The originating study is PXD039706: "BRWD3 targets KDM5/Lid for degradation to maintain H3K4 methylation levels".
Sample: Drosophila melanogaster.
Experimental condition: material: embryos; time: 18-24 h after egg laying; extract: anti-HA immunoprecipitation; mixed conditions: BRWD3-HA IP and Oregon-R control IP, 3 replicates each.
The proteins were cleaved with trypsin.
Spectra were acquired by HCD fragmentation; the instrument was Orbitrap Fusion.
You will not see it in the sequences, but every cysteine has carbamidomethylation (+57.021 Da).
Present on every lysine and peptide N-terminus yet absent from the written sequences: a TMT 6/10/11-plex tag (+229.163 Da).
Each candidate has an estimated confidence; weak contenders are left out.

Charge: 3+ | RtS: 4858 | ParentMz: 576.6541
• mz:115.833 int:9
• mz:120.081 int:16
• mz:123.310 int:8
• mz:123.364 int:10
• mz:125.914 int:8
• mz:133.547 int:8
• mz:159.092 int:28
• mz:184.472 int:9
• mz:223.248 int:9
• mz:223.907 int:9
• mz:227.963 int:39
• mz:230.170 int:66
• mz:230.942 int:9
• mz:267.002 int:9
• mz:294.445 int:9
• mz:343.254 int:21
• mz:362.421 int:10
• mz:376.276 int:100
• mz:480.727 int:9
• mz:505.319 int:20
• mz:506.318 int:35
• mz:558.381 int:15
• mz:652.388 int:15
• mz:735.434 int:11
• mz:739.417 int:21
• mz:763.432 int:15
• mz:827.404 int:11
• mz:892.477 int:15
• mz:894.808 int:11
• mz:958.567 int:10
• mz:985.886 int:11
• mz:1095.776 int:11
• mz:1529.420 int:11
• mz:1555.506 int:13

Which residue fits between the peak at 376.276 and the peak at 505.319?
Subtraction gives 129.043, which matches the residue mass of glutamate (E) (129.043).

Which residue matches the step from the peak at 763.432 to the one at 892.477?
The spacing of 129.045 matches glutamate (E), whose residue mass is 129.043.

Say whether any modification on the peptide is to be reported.
No.

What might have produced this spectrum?
- LYAWEPSFEK (0.99)

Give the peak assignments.
376.28	y(1)
230.17	tag ion
506.32	b(2)
159.09	imm(W)
739.42	y(4)
343.25	b(1)
505.32	y(2)
120.08	imm(F)
763.43	b(4)
652.39	y(3)
892.48	b(5)
735.43	a(4)

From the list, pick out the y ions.
y1, y2, y3 and y4.

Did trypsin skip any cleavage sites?
Count: 0.

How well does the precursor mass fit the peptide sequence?
m/z (calc) = 576.6518; error = +4.0 ppm.

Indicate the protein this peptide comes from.
ABC-type glutathione-S-conjugate transporter (MRP, Q7KTC0), residues 526 to 535 (other genes whose proteins hold it: 1).